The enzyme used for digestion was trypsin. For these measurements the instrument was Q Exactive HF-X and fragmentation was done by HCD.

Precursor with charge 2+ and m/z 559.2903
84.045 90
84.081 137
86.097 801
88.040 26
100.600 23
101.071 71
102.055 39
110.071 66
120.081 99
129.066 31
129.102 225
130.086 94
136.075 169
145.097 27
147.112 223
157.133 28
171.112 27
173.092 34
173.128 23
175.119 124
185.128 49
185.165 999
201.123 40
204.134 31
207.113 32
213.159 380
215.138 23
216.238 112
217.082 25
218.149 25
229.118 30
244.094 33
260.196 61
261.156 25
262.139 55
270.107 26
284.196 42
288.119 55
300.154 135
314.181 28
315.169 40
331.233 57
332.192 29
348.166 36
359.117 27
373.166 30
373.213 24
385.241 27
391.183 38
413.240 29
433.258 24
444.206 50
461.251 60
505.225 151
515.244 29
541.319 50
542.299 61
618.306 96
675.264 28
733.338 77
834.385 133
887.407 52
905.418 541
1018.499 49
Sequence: VIATDINEDK (0.99)
Modified residues: none; Calculated monoisotopic mass: 1116.5663 Da; Precursor error: -0.2 ppm; Matched intensity: 75%; Cleavages seen: 9 of 9; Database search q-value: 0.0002; Precursor neutral mass: 1116.566 Da; Order not fixed by the main ion series: none
Fragment annotation: 84.045 imm E-H2O, 84.081 imm K-NH3, 86.097 imm L/I, 88.040 imm D, 102.055 imm E, 129.102 y1-H2O, 130.086 y1-NH3, 145.097 int. AT-CO, 147.112 y1, 157.133 int. IA-CO, 173.092 int. AT, 185.128 int. IA, 185.165 a2, 201.123 int. DI-CO, 213.159 b2, 217.082 int. TD, 229.118 int. DI, 244.094 int. NE, 262.139 y2, 270.107 int. ATD-H2O, 284.196 b3, 288.119 int. ATD, 359.117 int. NED, 373.166 y3-H2O, 385.241 b4, 391.183 y3, 444.206 y8-H2O²⁺, 505.225 y4, 618.306 y5, 733.338 y6, 834.385 y7, 887.407 y8-H2O, 905.418 y8, 1018.499 y9